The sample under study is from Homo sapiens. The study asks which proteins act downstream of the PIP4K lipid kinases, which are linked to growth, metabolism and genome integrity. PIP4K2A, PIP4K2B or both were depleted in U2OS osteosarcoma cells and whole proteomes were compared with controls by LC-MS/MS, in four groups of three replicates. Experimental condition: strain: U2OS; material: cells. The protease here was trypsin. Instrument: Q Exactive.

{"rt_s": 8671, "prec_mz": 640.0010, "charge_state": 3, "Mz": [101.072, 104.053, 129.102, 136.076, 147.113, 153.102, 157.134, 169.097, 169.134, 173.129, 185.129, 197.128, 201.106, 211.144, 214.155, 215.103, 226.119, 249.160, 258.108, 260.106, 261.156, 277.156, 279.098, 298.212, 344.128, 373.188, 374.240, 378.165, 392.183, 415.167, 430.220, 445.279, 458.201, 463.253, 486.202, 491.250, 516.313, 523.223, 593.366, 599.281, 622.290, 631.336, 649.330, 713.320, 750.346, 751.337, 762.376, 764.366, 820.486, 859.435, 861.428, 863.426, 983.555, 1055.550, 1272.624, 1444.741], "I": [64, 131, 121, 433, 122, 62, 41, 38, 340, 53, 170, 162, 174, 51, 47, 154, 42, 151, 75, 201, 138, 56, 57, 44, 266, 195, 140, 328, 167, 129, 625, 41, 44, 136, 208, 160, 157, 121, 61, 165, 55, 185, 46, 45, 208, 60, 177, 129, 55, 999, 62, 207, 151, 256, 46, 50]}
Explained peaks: y1 +K (147.113) | y2 +N (261.156) | y3 +L (374.240) | y4 +A (445.279) | y5 +A (516.313) | y6 +D (631.336) | y7 +M (762.376) | y8 +P (859.435) | y8^2+ (430.220) | y10 +PV (1055.550) | b2 +VD (215.103) | b3 +Y (378.165) | b4 +I (491.250) | b5 +M (622.290) | b6 +Q (750.346) | b7 +L (863.426) | y1-18 (129.102) | a4 (463.253) | internal PV-28 (169.134) | internal PV (197.128) | internal LP (211.144) | internal YI-28 (249.160) | internal DAA (258.108) | internal MQ (260.106) | internal YI (277.156) | internal DY (279.098) | internal PMD (344.128) | internal IMQ (373.188) | internal DYI (392.183) | internal PMDA (415.167) | internal PMDAA (486.202) | internal DYIM (523.223) | internal PMDAAL (599.281) | immonium Q (101.072) | immonium M (104.053) | immonium Y (136.076)
Rank 1: VDYIMQLPVPMDAALNK - very high, 99%
Modifications: none
Calculated monoisotopic mass: 1916.9740 Da
Precursor mass error: +3.7 ppm
Matched intensity: 84%
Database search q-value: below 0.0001
From protein: Ubiquitin carboxyl-terminal hydrolase 5 (USP5, P45974)
Organism: Homo sapiens
Measured neutral mass: 1916.981 Da
Residues the ladder does not order: V1-D2, P8-V9
Another precursor seems to contribute: LALYNLLAYVK (2+, m/z 640.88): b2 (185.129) | b3 (298.212) | y5 (593.366) | y7 (820.486) | y8 (983.555)